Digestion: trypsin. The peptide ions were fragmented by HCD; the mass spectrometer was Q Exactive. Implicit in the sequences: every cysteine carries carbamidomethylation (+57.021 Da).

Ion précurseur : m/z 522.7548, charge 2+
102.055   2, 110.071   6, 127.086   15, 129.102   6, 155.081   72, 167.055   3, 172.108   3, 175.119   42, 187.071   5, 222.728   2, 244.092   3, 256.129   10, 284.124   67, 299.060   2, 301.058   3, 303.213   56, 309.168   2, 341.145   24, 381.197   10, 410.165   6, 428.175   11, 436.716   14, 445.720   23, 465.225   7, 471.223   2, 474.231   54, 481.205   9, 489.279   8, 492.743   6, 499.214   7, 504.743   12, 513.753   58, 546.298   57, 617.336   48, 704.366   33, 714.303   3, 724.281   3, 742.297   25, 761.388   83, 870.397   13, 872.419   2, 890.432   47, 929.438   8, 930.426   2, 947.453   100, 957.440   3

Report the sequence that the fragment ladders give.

Precursor record: m/z 522.7548 | charge 2+ | neutral mass 1043.495 Da.

y series (read from the C-terminus; start 19.018, water plus a proton):
y1 175.119: +156.101 = R
y2 303.213: +128.094 = K
y? 489.279: +186.066 = a gap (could be W, or A + D, or E + G, in either order)
y? 546.298: +57.019 = G
y? 617.336: +71.038 = A
y? 704.366: +87.030 = S
y? 761.388: +57.022 = G
y? 890.432: +129.044 = E
y? 947.453: +57.021 = G
From the last y ion to the whole peptide (MH+): 97.05 = P

b series (read from the N-terminus; start 1.007, a proton):
b2 155.081: +154.074 = a gap (could be G + P, in either order)
b3 284.124: +129.043 = E
b4 341.145: +57.021 = G
b5 428.175: +87.030 = S
b6 499.214: +71.039 = A
b? 742.297: +243.083 = a gap (could be D + Q, or E + N, or G + W, in either order)
b? 870.397: +128.100 = K
What remains between the final b ion and the whole peptide (MH+, less water)? 156.09 = R

Together the steps give PGEGSAG(186.066 Da)KR, with each open stretch written as its mass.

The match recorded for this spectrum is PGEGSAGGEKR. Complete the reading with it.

186.066 = GE (calculated 186.064)
Total: 1043.500 Da calculated, 1043.495 Da from the precursor.

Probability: 0.99
Peak annotations: y1+ 175.119, y2+ 303.213, y4+ 489.279, y5+ 546.298, y6+ 617.336, y6++ 309.168, y7+ 704.366, y8+ 761.388, y8++ 381.197, y9+ 890.432, y9++ 445.720, y10+ 947.453, y10++ 474.231, b2+ 155.081, b3+ 284.124, b4+ 341.145, b5+ 428.175, b6+ 499.214, b9+ 742.297, b10+ 870.397, y9-H2O+ 872.419, y9-H2O++ 436.716, y10-H2O+ 929.438, y10-NH3+ 930.426, y10-H2O++ 465.225, b5-H2O+ 410.165, b6-H2O+ 481.205, b9-H2O+ 724.281, a2+ 127.086, a3+ 256.129, a9+ 714.303, precursor-H2O++ 513.753, GE internal 187.071, GEG internal 244.092, immonium E 102.055